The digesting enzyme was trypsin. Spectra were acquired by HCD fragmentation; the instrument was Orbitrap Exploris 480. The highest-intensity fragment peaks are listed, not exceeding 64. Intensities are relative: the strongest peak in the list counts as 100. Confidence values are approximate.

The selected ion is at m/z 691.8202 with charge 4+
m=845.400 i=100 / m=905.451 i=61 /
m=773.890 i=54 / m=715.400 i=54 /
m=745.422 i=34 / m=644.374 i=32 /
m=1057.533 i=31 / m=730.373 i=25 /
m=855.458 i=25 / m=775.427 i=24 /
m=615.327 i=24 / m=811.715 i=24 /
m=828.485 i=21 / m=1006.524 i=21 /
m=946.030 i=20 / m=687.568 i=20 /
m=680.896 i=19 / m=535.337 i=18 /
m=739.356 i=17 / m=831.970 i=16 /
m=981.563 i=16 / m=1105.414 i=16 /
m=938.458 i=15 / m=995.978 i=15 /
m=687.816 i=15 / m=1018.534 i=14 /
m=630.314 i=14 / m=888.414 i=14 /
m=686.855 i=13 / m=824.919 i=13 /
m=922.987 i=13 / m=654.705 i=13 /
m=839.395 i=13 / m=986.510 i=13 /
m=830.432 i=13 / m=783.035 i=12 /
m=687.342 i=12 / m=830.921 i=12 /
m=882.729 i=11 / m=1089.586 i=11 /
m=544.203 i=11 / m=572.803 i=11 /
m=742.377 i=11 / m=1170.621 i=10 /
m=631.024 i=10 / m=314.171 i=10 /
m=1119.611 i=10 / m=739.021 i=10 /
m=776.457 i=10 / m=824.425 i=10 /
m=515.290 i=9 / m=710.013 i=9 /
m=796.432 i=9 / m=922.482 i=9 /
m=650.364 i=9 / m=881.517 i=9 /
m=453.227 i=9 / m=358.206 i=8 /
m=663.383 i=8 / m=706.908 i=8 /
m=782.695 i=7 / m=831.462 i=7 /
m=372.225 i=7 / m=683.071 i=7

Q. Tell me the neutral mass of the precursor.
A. 2763.252 Da. Working: subtract the proton mass 1.00728 from the m/z, then multiply by 4.

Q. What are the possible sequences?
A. TETSMSHDSEISSIDDAIRDIQEGK
Confidence: secure, 99%

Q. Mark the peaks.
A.
m/z 515.290: y9^2+
m/z 544.203: b10-H2O^2+
m/z 572.803: y10^2+
m/z 630.314: y11^2+
m/z 686.855: y12^2+
m/z 687.568: p-NH3^4+
m/z 687.816: p-NH3^4+ M+1
m/z 710.013: y19^3+
m/z 730.373: y13^2+
m/z 739.021: y20^3+
m/z 739.356: y20^3+ M+1
m/z 773.890: y14^2+
m/z 782.695: y21^3+
m/z 783.035: y21^3+ M+1
m/z 811.715: y22^3+
m/z 830.432: y15^2+
m/z 845.400: y23^3+
m/z 888.414: y24^3+
m/z 938.458: y17^2+
m/z 995.978: y18^2+
m/z 1105.414: b10
Likely interfering peptide: GKVVDGDAIMAIC[+57.0215]TGELVAR (3+), giving y6 644.374, b8 742.377, y7 745.422, b9 855.458, y8 905.451, y9 1018.534, b11 1057.533, b12 1170.621